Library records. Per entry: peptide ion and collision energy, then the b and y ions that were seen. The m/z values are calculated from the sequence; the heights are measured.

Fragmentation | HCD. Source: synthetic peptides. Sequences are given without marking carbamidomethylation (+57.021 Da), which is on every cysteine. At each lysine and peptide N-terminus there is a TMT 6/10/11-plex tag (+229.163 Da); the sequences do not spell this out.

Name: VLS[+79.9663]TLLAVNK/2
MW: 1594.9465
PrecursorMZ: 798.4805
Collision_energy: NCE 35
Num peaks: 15
329.239 100 b1+
376.276 40 y1+
442.323 62 b2+
490.319 65 y2+
589.387 42 y3+
660.424 64 y4+
710.369 1 b4+
773.508 44 y5+
823.453 8 b5+
886.592 16 y6+
936.537 11 b6+
987.640 28 y7+
1007.574 7 b7+
1106.642 5 b8+
1154.638 5 y8+

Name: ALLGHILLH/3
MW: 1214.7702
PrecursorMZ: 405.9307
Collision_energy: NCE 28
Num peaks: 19
156.077 85 y1+
269.161 20 y2+
301.207 12 b1+
316.698 33 y5++
345.208 11 y6++
361.232 100 b5++
382.245 20 y3+
401.750 2 y7++
414.291 50 b2+
417.774 57 b6++
458.292 2 y8++
474.316 33 b7++
495.329 30 y4+
527.375 21 b3+
530.858 7 b8++
584.397 92 b4+
632.388 4 y5+
689.409 6 y6+
721.456 13 b5+

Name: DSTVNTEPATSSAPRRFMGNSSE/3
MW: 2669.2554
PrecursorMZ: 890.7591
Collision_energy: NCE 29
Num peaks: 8
345.197 29 b1+
533.277 14 b3+
632.345 29 b4+
746.388 14 b5+
847.436 14 b6+
847.899 100 y16++
976.478 57 b7+
1163.540 43 y22++

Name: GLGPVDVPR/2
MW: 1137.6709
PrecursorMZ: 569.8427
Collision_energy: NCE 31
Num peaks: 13
175.119 13 y1+
272.172 9 y2+
287.192 5 b1+
371.240 61 y3+
400.276 7 b2+
457.297 7 b3+
554.350 1 b4+
653.418 5 b5+
682.388 3 y6+
739.410 7 y7+
768.445 100 b6+
852.494 4 y8+
867.514 18 b7+

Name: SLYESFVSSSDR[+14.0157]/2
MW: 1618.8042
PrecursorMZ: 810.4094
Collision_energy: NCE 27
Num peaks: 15
189.135 100 y1+
317.202 30 b1+
430.286 34 b2+
478.226 6 y4+
565.258 13 y5+
593.350 29 b3+
722.392 43 b4+
898.427 30 y8+
956.493 17 b6+
1027.469 18 y9+
1055.561 20 b7+
1142.593 11 b8+
1190.532 29 y10+
1303.616 13 y11+
1431.684 58 b11+

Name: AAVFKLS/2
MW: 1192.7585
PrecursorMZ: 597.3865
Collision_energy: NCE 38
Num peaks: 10
301.207 63 b1+
372.244 84 b2+
471.313 86 b3+
488.323 100 b5++
544.865 78 b6++
576.392 33 y3+
618.381 40 b4+
723.460 49 y4+
822.529 27 y5+
893.566 40 y6+

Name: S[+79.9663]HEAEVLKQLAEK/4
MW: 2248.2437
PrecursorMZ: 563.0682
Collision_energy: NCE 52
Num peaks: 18
267.617 54 b2++
332.139 90 b3++
367.657 41 b4++
376.276 100 y1+
392.257 10 y6+++
397.169 21 b1+
409.253 7 y5++
432.179 26 b5++
505.318 43 y2+
534.227 13 b2+
576.355 55 y3+
587.882 8 y6++
644.424 3 y7++
663.270 8 b3+
689.440 15 y4+
734.307 4 b4+
817.498 6 y5+
863.350 4 b5+

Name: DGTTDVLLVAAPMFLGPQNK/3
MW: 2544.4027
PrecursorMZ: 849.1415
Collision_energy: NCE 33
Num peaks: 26
345.197 11 b1+
358.219 11 y4++
376.276 12 y1+
386.729 5 y5++
443.271 4 y6++
490.319 12 y2+
516.806 3 y7++
618.377 3 y3+
630.852 25 y9++
666.371 4 y10++
715.430 52 y4+
719.341 23 b5+
772.451 100 y5+
818.409 54 b6+
885.536 22 y6+
931.493 71 b7+
1032.604 12 y7+
1044.578 35 b8+
1143.646 16 b9+
1163.644 5 y8+
1214.683 21 b10+
1260.697 77 y9+
1285.720 31 b11+
1331.734 9 y10+
1402.771 6 y11+
1501.840 2 y12+

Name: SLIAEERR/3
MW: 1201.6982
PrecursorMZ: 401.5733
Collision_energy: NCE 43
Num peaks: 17
166.114 23 y2++
175.119 97 y1+
230.635 34 y3++
317.202 100 b1+
330.675 5 y5++
331.220 9 y2+
387.217 8 y6++
430.286 96 b2+
443.759 5 y7++
460.263 3 y3+
543.370 22 b3+
589.305 4 y4+
614.407 10 b4+
660.342 8 y5+
743.450 4 b5+
773.426 2 y6+
872.493 2 b6+

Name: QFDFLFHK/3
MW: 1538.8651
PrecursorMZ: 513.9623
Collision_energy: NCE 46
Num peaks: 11
120.081 59 imm(F)
257.171 19 y2++
330.705 1 y3++
358.229 26 b1+
376.276 46 y1+
505.297 12 b2+
513.335 22 y2+
620.324 100 b3+
660.403 7 y3+
767.393 18 b4+
880.477 3 b5+

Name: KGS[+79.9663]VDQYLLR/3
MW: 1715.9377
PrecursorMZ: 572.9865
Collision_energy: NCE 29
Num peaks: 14
175.119 47 y1+
288.203 10 y2+
294.218 9 b1++
322.728 6 b2++
406.228 20 b3++
513.275 72 b5++
537.255 100 y8++
565.766 80 y9++
577.305 17 b6++
658.836 27 b7++
692.409 44 y5+
715.378 28 b8++
771.920 24 b9++
906.504 21 y7+